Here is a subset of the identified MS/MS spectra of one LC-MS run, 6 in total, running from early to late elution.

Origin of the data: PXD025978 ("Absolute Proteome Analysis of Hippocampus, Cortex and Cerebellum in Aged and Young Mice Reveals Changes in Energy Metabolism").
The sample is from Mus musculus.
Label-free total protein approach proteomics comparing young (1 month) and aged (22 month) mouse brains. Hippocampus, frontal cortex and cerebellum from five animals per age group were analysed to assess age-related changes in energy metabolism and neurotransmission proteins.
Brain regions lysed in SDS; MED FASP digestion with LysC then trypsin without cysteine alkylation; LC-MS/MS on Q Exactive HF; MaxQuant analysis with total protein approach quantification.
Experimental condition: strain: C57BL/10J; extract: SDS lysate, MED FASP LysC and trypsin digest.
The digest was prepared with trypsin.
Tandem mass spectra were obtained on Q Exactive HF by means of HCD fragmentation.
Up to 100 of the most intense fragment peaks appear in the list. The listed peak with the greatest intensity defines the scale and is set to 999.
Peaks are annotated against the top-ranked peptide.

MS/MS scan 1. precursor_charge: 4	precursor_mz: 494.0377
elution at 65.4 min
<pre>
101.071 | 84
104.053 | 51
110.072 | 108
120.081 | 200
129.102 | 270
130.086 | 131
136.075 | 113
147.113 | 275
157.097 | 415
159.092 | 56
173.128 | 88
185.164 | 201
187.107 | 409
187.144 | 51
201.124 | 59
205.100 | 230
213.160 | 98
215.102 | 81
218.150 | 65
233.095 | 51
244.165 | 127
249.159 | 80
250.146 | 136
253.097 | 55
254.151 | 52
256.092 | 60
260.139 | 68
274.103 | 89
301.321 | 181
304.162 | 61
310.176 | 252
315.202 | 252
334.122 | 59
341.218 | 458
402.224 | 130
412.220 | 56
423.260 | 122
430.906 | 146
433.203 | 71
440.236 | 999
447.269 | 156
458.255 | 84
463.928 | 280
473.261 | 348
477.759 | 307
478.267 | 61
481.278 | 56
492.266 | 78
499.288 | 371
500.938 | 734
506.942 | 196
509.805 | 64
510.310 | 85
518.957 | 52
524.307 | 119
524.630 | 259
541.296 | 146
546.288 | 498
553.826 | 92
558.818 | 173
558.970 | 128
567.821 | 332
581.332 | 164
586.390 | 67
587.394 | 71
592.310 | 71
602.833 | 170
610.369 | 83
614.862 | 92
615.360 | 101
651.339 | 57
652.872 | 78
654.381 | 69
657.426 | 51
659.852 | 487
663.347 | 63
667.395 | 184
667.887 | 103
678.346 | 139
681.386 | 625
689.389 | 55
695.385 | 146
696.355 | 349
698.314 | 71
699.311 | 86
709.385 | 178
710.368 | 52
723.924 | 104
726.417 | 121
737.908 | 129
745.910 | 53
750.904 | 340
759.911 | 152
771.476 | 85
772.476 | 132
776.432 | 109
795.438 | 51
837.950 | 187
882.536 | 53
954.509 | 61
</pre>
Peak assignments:
mz,ion
147.11,y(1)
218.15,y(2)
315.20,y(3)
499.29,y(5)
250.15,y(5)++
726.42,y(8)
447.27,b(7)++
524.31,b(9)++
567.82,b(10)++
652.87,b(12)++
681.39,b(13)++
129.10,y(1)-H2O
130.09,y(1)-NH3
201.12,y(2)-NH3
481.28,y(5)-H2O
709.39,y(8)-NH3
558.82,b(10)-H2O++
615.36,b(11)-H2O++
341.22,int LGGI
412.22,int PGSLG
101.07,Imm-Q
Rank 1: RQPRLLEPGSLGGIPSPAK, firm, 99%
Molecular formula: C87H149N27O25
Backbone bonds with an ion: 10 of 18

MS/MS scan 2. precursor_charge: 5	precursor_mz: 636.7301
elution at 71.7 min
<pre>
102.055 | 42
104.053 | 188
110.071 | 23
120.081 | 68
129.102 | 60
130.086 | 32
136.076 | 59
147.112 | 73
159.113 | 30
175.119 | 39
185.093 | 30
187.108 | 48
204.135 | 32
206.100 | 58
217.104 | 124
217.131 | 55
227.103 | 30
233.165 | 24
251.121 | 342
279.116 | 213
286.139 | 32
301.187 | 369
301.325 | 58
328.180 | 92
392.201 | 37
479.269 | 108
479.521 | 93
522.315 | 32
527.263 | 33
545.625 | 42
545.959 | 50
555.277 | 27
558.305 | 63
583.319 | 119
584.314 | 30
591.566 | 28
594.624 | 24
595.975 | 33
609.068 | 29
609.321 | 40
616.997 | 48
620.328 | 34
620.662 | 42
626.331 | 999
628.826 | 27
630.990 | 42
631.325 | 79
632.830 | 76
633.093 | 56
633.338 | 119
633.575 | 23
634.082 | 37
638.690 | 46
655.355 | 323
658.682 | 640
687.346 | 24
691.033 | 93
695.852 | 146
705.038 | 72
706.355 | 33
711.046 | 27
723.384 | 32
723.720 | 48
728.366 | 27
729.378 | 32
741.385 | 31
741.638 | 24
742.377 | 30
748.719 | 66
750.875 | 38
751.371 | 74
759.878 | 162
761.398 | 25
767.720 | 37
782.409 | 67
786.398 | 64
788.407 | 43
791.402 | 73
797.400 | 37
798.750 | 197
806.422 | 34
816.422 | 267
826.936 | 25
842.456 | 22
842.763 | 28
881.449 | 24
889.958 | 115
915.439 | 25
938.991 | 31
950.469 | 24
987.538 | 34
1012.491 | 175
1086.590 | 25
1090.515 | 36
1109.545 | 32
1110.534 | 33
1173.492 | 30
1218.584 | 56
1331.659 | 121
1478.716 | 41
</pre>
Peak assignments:
mz,ion
147.11,y(1)
558.31,y(4)
655.36,y(5)
328.18,y(5)++
786.40,y(6)
915.44,y(7)
1012.49,y(8)
1109.55,y(9)
555.28,y(9)++
545.63,b(15)+++
583.32,b(16)+++
938.99,b(17)++
626.33,b(17)+++
658.68,b(18)+++
691.03,b(19)+++
723.38,b(20)+++
798.75,b(22)+++
129.10,y(1)-H2O
130.09,y(1)-NH3
227.10,int EP
102.06,Imm-E
104.05,Imm-M
545.96,b(15)+++ isotope
723.72,b(20)+++ isotope
Rank 1: VLMGRVPDRGGRPNEIEPPPPEMPPWQK, good, 90%
Molecular formula: C141H223N41O39S2
Backbone bonds with an ion: 11 of 27

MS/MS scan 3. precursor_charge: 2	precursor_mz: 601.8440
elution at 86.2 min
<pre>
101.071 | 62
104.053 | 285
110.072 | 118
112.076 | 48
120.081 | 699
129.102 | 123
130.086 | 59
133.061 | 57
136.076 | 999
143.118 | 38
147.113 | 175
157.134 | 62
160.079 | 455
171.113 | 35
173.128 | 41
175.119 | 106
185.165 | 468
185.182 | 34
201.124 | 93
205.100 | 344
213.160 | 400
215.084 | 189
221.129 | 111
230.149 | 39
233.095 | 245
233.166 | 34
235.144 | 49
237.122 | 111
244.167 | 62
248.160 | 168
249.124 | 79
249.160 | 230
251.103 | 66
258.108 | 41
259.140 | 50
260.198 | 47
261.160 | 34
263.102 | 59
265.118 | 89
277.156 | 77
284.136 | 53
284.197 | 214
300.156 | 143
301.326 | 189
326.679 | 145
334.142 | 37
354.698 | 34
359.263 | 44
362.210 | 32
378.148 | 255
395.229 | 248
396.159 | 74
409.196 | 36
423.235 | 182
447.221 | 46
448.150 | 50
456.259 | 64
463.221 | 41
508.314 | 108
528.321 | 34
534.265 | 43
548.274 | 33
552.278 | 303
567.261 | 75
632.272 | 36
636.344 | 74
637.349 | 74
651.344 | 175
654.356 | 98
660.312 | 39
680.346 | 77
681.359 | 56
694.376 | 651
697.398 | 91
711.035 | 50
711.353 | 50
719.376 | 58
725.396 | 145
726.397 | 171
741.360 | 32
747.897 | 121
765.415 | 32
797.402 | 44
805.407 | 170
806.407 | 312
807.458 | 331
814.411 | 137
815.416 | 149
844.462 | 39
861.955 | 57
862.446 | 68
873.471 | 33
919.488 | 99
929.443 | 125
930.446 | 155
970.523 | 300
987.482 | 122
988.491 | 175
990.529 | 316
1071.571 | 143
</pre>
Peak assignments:
mz,ion
147.11,y(1)
260.20,y(2)
359.26,y(3)
719.38,y(7)
806.41,y(8)
919.49,y(9)
990.53,y(10)
213.16,b(2)
284.20,b(3)
129.10,y(1)-H2O
130.09,y(1)-NH3
185.17,a(2)
Rank 1: IVAISCAADVLK, firm, 99%
Molecular formula: C53H95N13O16S
Backbone bonds with an ion: 7 of 11
Further peaks fit a co-eluting peptide: GRELPTAFDYVEFTR [z=3] - y(1) 175.12, y(3) 423.24, b(4) 456.26, y(4) 552.28, y(5) 651.34, b(6) 654.36, b(7) 725.40, y(6) 814.41

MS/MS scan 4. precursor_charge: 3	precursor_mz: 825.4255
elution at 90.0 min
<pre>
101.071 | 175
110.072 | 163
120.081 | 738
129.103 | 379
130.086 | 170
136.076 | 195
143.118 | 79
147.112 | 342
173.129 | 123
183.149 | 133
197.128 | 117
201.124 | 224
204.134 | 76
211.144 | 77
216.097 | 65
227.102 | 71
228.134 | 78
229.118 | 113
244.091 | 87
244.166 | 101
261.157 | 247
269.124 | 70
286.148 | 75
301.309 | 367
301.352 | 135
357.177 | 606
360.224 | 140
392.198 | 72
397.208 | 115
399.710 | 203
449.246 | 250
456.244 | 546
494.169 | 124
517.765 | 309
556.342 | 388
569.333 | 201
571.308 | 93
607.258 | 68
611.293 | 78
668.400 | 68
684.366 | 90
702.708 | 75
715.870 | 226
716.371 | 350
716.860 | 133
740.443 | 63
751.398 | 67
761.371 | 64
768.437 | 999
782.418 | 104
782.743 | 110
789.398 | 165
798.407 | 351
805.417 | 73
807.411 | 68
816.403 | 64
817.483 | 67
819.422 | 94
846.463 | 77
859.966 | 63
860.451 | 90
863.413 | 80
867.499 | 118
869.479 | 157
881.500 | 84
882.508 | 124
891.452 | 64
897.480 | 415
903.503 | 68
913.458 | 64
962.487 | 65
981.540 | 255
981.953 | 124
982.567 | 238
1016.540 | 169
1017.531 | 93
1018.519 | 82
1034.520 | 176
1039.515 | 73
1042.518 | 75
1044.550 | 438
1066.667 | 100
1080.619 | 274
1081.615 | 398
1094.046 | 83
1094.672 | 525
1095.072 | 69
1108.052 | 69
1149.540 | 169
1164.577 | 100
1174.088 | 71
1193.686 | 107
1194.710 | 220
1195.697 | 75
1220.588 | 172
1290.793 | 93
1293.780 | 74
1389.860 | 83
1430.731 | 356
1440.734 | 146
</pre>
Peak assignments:
mz,ion
147.11,y(1)
204.13,y(2)
261.16,y(3)
392.20,y(4)
846.46,y(8)
1034.52,y(10)
517.77,y(10)++
1149.54,y(11)
1220.59,y(12)
1430.73,y(14)
715.87,y(14)++
789.40,y(15)++
1095.07,y(21)++
782.42,y(22)+++
286.15,b(2)
684.37,b(6)
798.41,b(7)
399.71,b(7)++
897.48,b(8)
449.25,b(8)++
1044.55,b(9)
571.31,b(10)++
1440.73,b(13)
1164.58,b(22)++
129.10,y(1)-H2O
130.09,y(1)-NH3
269.12,b(2)-NH3
869.48,a(8)
819.42,precursor-H2O+++
244.09,int ADG
397.21,int PLAD
101.07,Imm-Q
120.08,Imm-F
716.37,y(14)++ isotope
Rank 1: ERPTSLNVFPLADGMVRAQMGGK, firm, 99%
Molecular formula: C106H176N32O32S2
Backbone bonds with an ion: 15 of 22
Further peaks fit a co-eluting peptide: DIQVIVNVPPTVQAR [z=2] - b(2) 229.12, b(3) 357.18, b(4) 456.24, b(5) 569.33, b(6) 668.40, y(7) 768.44, y(8) 867.50, y(10) 1080.62

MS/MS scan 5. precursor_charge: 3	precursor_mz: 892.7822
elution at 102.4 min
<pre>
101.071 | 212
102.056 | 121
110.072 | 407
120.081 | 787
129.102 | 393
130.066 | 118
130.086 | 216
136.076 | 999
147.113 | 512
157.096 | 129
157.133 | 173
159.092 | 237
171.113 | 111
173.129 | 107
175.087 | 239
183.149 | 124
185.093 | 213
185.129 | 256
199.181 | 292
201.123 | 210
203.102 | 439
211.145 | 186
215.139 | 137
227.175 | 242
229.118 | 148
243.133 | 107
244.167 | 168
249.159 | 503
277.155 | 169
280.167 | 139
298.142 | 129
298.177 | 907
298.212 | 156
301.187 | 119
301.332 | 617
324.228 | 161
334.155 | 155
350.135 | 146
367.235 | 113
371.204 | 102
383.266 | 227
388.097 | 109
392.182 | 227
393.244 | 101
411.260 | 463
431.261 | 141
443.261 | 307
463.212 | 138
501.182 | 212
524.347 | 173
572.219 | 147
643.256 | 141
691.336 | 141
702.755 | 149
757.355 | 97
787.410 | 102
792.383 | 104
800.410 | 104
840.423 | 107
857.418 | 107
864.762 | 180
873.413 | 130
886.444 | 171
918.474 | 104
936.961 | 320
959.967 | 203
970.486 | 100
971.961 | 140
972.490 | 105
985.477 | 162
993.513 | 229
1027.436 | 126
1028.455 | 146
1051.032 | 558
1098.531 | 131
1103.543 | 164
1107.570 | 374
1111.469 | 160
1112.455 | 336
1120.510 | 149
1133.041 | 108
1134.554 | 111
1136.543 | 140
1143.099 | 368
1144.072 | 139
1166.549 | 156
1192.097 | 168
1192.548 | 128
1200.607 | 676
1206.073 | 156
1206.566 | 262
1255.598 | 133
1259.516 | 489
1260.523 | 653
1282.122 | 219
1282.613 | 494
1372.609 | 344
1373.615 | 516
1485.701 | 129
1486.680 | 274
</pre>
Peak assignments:
mz,ion
147.11,y(1)
886.44,y(14)++
936.96,y(15)++
993.51,y(16)++
1051.03,y(17)++
1107.57,y(18)++
1143.10,y(19)++
1200.61,y(20)++
1282.12,y(21)++
277.16,b(2)
392.18,b(3)
463.21,b(4)
691.34,b(6)
129.10,y(1)-H2O
130.09,y(1)-NH3
1134.55,y(19)-NH3++
1192.10,y(20)-NH3++
249.16,a(2)
350.14,int YDA
101.07,Imm-Q
102.06,Imm-E
120.08,Imm-F
136.08,Imm-Y
1282.61,y(21)++ isotope
Rank 1: IYDALDITLIERGESFYQDRMK, good, 90%
Molecular formula: C119H186N30O38S
Backbone bonds with an ion: 9 of 21

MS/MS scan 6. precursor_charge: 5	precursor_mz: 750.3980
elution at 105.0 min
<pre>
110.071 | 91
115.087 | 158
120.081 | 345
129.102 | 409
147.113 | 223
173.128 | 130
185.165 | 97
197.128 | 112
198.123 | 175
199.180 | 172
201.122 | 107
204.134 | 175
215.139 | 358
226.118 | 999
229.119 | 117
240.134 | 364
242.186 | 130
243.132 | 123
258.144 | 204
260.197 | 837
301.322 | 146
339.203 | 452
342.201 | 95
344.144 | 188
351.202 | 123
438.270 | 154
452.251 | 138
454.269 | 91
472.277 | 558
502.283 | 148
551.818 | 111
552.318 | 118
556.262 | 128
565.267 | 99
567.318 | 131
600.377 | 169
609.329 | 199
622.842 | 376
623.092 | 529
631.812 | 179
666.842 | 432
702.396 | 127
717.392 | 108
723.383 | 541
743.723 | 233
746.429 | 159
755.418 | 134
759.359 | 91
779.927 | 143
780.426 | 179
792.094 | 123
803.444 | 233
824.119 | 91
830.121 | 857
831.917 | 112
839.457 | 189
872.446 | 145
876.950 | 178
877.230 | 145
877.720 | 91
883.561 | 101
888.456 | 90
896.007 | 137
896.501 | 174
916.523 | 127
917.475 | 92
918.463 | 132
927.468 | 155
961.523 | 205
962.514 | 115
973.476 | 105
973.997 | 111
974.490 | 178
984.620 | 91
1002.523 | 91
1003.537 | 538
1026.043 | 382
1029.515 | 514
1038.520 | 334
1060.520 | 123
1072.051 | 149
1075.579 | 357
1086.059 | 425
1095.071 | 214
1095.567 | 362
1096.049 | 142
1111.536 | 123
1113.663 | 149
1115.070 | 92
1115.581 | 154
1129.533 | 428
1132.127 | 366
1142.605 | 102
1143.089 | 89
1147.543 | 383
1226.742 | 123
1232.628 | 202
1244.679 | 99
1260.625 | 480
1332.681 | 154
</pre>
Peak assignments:
mz,ion
147.11,y(1)
260.20,y(2)
472.28,y(4)
600.38,y(5)
883.56,y(8)
984.62,y(9)
1113.66,y(10)
1226.74,y(11)
746.43,y(13)++
839.46,y(15)++
896.01,y(16)++
961.52,y(17)++
1026.04,y(18)++
1075.58,y(19)++
717.39,y(19)+++
1132.13,y(20)++
1244.68,y(22)++
830.12,y(22)+++
258.14,b(3)
973.48,b(9)
1060.52,b(10)
1147.54,b(11)
1260.63,b(12)
129.10,y(1)-H2O
242.19,y(2)-H2O
454.27,y(4)-H2O
240.13,b(3)-H2O
1129.53,b(11)-H2O
565.27,b(11)-H2O++
1232.63,a(12)
339.20,int LPQ
342.20,int LVE
438.27,int PQLV
110.07,Imm-H
896.50,y(16)++ isotope
Rank 1: GSIMLDREASSLPQLVEMIADHQIETGLLKPDLK, firm, 99%
Molecular formula: C163H275N43O53S2
Backbone bonds with an ion: 20 of 33